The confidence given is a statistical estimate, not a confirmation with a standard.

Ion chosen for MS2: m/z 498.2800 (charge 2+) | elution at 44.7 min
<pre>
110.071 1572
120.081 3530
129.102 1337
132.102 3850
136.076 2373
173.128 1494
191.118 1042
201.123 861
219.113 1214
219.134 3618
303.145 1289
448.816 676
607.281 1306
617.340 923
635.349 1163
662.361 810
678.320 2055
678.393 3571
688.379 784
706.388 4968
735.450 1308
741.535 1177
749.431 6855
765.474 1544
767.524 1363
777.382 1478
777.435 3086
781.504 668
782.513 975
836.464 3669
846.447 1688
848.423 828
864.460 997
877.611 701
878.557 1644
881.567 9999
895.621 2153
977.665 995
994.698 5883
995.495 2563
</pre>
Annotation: 132.102 -> y1; 136.076 -> immonium Y; 201.123 -> y2-H2O; 219.134 -> y2; 303.145 -> b2-NH3; 617.340 -> b5-H2O; 635.349 -> b5; 678.393 -> a6; 688.379 -> b6-H2O; 706.388 -> b6; 836.464 -> a8; 846.447 -> b8-H2O; 864.460 -> b8
Plausible peptides: {"YRLTTAASL": "secure"}
Mods: none
Chemical formula: C44H74N12O14
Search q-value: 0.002
Protein: SUN domain-containing protein 2 (SUN2, Q9UH99)
Species: Homo sapiens
Measured neutral mass: 994.545 Da

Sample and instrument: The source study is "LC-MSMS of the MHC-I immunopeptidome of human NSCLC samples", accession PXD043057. Species: Homo sapiens. Recorded for this sample: material: lung tumor tissue; clinical group: non-small cell lung carcinoma; extract: MHC class I immunoprecipitation (W6/32), eluted peptides. A protease was not used on the sample before the peptides were measured. Spectrometer: orbitrap.